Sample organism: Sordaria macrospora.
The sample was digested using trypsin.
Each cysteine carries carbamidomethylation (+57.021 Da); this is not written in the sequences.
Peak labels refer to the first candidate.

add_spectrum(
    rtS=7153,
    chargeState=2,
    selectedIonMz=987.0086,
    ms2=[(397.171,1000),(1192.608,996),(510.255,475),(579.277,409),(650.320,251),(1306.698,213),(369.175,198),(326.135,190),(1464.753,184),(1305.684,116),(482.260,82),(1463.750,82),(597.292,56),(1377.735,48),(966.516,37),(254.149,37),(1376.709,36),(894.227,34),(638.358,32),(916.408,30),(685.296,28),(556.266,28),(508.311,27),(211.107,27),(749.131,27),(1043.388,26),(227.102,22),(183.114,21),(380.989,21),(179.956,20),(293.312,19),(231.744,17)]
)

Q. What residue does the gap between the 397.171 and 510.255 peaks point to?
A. The distance between the peaks is 113.084, which fits the residue mass of leucine or isoleucine (L/I), 113.084.

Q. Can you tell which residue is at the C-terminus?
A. The residue is lysine (K).

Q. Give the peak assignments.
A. 508.311 (y(4)+); 966.516 (y(8)+); 1192.608 (y(10)+ +PE); 1305.684 (y(11)+ +L); 1376.709 (y(12)+ +A); 1463.750 (y(13)+ +S); 211.107 (b(2)+ +[Gln->pyro-Glu]-QV); 326.135 (b(3)+ +D); 397.171 (b(4)+ +A); 510.255 (b(5)+ +L); 597.292 (b(6)+ +S); 579.277 (b(6)-H2O+); 650.320 (b(7)-H2O+); 183.114 (a(2)+); 369.175 (a(4)+); 482.260 (a(5)+); 227.102 (internal PE)

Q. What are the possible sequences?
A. [Gln->pyro-Glu]-QVDALSALPESEIETFLK
Match confidence: 99%
Alternative assignments: none in contention

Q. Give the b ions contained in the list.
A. b2, b3, b4, b5 and b6.